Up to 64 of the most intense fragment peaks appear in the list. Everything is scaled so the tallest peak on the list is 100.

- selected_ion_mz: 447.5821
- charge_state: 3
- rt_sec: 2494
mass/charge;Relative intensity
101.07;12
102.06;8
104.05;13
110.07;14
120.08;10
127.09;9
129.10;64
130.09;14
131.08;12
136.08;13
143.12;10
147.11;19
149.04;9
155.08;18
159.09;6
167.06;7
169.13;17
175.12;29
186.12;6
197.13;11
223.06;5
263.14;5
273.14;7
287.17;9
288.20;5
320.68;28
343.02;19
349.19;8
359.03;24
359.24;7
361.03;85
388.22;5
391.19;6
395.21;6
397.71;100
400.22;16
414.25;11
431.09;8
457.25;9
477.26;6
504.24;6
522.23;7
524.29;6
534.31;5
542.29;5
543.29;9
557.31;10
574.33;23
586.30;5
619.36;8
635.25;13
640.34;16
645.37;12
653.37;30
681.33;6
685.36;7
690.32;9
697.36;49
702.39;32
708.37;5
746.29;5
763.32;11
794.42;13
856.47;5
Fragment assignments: y1 at 175.12 | y2 at 288.20 | y3 at 359.24 | y5 at 574.33 | y6 at 645.37 | y7 at 702.39 | y8++ at 400.22 | y9 at 856.47 | y10++ at 477.26 | b2 at 287.17 | b3 at 388.22 | b5 at 542.29 | y5-NH3 at 557.31 | y7-NH3 at 685.36 | b5-H2O at 524.29 | a1 at 131.08 | imm. Q at 101.07
Best hit: [Carbamidomethyl]-TKTPGPGAQSALR
Certainty: 0.40
Close rivals: TK[Carbamidomethyl]TPGPGAQSALR - 0.35
The site of the modification is ambiguous.

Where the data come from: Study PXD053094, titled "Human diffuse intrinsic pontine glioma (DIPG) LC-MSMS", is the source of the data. The sample under study is from Homo sapiens. Sample conditions: material: anti-Flag immunoprecipitate from whole-cell lysate; extract: Flag affinity pull-down, SDS-PAGE gel bands. Digestion enzyme: trypsin. Recorded with HCD fragmentation (instrument: Q Exactive HF).